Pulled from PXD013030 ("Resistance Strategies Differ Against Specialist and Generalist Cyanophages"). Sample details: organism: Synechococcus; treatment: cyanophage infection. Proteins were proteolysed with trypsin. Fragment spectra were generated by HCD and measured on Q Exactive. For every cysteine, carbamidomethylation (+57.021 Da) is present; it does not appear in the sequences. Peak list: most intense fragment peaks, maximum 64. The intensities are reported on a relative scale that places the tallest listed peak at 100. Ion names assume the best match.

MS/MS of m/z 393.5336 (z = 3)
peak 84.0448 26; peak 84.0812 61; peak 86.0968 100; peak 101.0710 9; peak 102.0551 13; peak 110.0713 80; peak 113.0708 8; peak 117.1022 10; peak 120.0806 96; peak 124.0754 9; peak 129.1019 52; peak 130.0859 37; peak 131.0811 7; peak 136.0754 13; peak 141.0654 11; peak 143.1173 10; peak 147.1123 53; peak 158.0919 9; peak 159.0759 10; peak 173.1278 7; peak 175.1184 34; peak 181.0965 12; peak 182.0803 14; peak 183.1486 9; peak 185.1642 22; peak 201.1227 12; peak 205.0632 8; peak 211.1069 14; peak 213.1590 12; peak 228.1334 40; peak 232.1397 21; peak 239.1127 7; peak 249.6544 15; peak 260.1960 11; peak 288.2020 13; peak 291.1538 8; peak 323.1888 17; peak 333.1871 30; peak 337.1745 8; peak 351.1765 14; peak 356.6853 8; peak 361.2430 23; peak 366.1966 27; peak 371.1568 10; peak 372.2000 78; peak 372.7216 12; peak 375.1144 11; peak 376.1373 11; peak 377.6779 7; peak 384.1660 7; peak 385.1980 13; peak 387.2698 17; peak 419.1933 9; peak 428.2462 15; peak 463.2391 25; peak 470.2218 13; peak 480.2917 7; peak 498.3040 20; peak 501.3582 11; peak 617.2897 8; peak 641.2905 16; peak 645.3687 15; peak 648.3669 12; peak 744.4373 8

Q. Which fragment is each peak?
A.
  84.0448 immonium E-H2O
  84.0812 immonium K-NH3
  86.0968 immonium L/I
  102.0551 immonium E
  110.0713 immonium H
  120.0806 immonium F
  129.1019 y1-H2O
  130.0859 y1-NH3
  141.0654 b2-CH4SO
  147.1123 y1
  205.0632 b2
  249.6544 y4++
  260.1960 y2
  323.1888 y5++
  361.2430 y3
  371.1568 b4-CH4SO
  372.2000 precursor-CH4SO+++
  372.7216 y6++
  470.2218 b5-CH4SO
  480.2917 y4-H2O
  498.3040 y4
  617.2897 b6-CH4SO
  645.3687 y5
  744.4373 y6

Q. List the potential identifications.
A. M(+15.99)GTEVFHTLK, confident